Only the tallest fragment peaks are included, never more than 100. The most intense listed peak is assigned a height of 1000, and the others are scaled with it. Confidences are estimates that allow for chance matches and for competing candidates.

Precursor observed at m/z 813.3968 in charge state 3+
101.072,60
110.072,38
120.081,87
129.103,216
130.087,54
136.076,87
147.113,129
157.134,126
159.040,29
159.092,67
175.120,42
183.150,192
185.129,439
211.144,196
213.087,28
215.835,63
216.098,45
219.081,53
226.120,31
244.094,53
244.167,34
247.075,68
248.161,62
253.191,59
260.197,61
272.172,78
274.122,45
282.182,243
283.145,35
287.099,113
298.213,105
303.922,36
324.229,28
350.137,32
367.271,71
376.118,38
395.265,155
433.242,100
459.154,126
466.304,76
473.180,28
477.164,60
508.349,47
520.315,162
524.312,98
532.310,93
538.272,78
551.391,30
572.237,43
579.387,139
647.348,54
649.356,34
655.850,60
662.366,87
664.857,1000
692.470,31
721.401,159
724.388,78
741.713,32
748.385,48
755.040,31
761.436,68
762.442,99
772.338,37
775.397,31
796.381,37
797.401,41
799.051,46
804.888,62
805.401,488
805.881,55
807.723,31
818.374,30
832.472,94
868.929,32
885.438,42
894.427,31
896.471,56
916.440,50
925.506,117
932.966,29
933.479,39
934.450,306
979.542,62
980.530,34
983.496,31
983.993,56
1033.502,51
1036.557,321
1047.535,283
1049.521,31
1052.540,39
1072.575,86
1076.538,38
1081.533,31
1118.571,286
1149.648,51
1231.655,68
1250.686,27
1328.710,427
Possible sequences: {"(carb)-DQWTKYEEDKFYLEPYLK": 0.35}
Precursor neutral mass: 2437.169 Da
Ions assigned: Q immonium = 101.072, F immonium = 120.081, y1-H2O = 129.103, y1-NH3 = 130.087, Y immonium = 136.076, y1 = 147.113, b1 = 159.040, W immonium = 159.092, y2 = 260.197, b2 = 287.099, b3 = 473.180, y4 = 520.315, y5 = 649.356, y6 = 762.442, prec-NH3^3 = 807.723, y13^2 = 868.929, y7 = 925.506, y14^2 = 932.966, y15^2 = 983.496, y15^2 M+1 = 983.993, y8 = 1072.575, y16^2 = 1076.538

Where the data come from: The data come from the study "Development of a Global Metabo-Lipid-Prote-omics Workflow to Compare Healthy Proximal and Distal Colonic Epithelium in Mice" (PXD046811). In terms of species, the sample is from Mus musculus. Proteolysis: trypsin. These are HCD spectra acquired on Q Exactive HF-X.